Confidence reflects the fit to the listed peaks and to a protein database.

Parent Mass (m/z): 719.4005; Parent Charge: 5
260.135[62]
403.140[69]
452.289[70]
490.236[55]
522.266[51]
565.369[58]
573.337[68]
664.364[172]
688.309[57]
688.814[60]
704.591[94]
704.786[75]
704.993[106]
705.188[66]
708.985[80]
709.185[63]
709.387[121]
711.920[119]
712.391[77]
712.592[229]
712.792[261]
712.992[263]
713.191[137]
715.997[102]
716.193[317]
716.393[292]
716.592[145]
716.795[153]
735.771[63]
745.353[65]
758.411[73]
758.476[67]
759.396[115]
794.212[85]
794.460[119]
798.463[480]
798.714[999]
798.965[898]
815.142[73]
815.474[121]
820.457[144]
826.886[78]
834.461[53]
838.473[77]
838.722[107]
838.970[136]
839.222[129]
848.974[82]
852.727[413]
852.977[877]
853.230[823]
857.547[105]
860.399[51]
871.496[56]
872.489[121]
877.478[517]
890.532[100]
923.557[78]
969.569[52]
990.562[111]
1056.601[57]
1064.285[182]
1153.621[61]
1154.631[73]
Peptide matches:
1) GQGC[+57.0215]PSTHVLLTHTISRIAVSYQTKVNLLSAIK [90%]
Error: +2.8 ppm; Measured neutral mass: 3591.966 Da; Order not shown by the fragments: G1-C4, P5-H8, T12-H13, T14-K25, N27-K33
Ions assigned:
m/z 716.193: p-NH3^5 iso1
m/z 716.393: p-NH3^5 iso2
m/z 1064.285: y29+++
m/z 716.592: p-NH3^5 iso3
m/z 815.474: y22+++ iso1
m/z 857.547: y8
m/z 715.997: p-NH3^5
m/z 890.532: y24+++
m/z 923.557: y25+++
m/z 815.142: y22+++
m/z 403.140: b4
m/z 758.476: y7
m/z 735.771: y20+++

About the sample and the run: The sample was obtained from Homo sapiens. SILAC-labelled A549 cells stimulated with TNF-alpha; tryptic digests enriched for phosphopeptides (TiO2) or diGly peptides (anti-K-GG, SCX fractions); FLAG-TNF receptor complex pull-downs separated by SDS-PAGE with in-gel digestion; LC-MS/MS on Q Exactive. Recorded for this sample: strain: A549; material: cells; treatment: TNF-alpha; extract: FLAG-TNF receptor complex pull-down, in-gel digestion; method: SILAC labelling; fraction: 8. Proteolysis was carried out with trypsin. Fragmentation type: HCD.